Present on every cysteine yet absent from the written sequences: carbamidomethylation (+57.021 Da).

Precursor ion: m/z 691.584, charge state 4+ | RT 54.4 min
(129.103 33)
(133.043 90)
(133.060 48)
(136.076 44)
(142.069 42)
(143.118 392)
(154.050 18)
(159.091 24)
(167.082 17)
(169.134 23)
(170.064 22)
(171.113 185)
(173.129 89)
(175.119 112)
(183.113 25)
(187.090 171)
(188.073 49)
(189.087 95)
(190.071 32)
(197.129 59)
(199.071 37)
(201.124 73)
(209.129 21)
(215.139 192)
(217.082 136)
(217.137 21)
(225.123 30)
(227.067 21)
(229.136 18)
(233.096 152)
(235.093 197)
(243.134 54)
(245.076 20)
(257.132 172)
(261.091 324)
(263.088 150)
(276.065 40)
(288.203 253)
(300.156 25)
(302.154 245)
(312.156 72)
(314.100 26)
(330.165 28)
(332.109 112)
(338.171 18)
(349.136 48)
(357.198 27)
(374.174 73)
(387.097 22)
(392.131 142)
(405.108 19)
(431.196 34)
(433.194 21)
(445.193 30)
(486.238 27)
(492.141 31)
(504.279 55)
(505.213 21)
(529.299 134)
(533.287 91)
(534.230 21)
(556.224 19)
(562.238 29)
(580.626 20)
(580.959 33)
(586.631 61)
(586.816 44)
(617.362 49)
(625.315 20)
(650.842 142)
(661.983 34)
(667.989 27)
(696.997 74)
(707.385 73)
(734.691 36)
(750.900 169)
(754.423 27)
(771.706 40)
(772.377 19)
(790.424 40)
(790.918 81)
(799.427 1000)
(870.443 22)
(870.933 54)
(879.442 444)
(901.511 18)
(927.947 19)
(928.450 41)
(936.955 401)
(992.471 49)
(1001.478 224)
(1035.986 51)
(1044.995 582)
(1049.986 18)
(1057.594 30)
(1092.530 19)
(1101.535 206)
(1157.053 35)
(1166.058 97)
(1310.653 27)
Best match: GLMMELSEDCPSIQDRFHLSEIR, 0.99
PTMs: only the fixed ones
Chemical formula: C116H187N33O39S3
Monoisotopic mass: 2762.2826 Da
Share of listed intensity explained: 86%
Bonds covered: 20 of 22
Taxon: Homo sapiens
Measured neutral mass: 2762.307 Da
Residues the ladder does not order: G1-L2, R16-F17
Fragment ions: imm C(cam) at 133.043; a2 at 143.118; b2 at 171.113; int(LS-CO) at 173.129; y1 at 175.119; int(LS-H2O) at 183.113; int(SE-CO) at 189.087; int(SE-H2O) at 199.071; int(LS) at 201.124; y3++ at 209.129; int(EL-CO) at 215.139; int(SE) at 217.082; int(EL-H2O) at 225.123; int(ED-H2O) at 227.067; int(ME-CO) at 233.096; int(MM-CO) at 235.093; int(EL) at 243.134; int(ED) at 245.076; int(ME) at 261.091; int(MM) at 263.088; int(DC) at 276.065; y2 at 288.203; b3 at 302.154; int(ELS-H2O) at 312.156; int(SED-H2O) at 314.100; int(ELS) at 330.165; int(SED) at 332.109; int(MEL) at 374.174; int(EDC-H2O) at 387.097; int(MME) at 392.131; int(EDC) at 405.108; b4 at 433.194; int(LSED) at 445.193; int(SEDC) at 492.141; y4 at 504.279; int(LMME) at 505.213; y8++ at 529.299; y13+++ at 533.287; b5 at 562.238; y14+++ at 586.631; y9++ at 586.816; y5 at 617.362; y10++ at 650.842; y16+++ at 667.989; y17+++ at 696.997; y11++ at 707.385; y18+++ at 734.691; y12++ at 750.900; y6 at 754.423; y13-H2O++ at 790.424; y13-NH3++ at 790.918; y13++ at 799.427; y14-H2O++ at 870.443; y14-NH3++ at 870.933; y14++ at 879.442; y15-H2O++ at 927.947; y15-NH3++ at 928.450; y15++ at 936.955; y16-H2O++ at 992.471; y16++ at 1001.478; y17-H2O++ at 1035.986; y17++ at 1044.995; y8 at 1057.594; y18-H2O++ at 1092.530; y18++ at 1101.535; y19-H2O++ at 1157.053; y19++ at 1166.058

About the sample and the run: Source organism: Homo sapiens. Sample details: material: lens fiber cells; extract: urea-soluble fraction; lens region: inner nucleus. Digestion enzyme: trypsin. Acquisition: HCD on Q Exactive.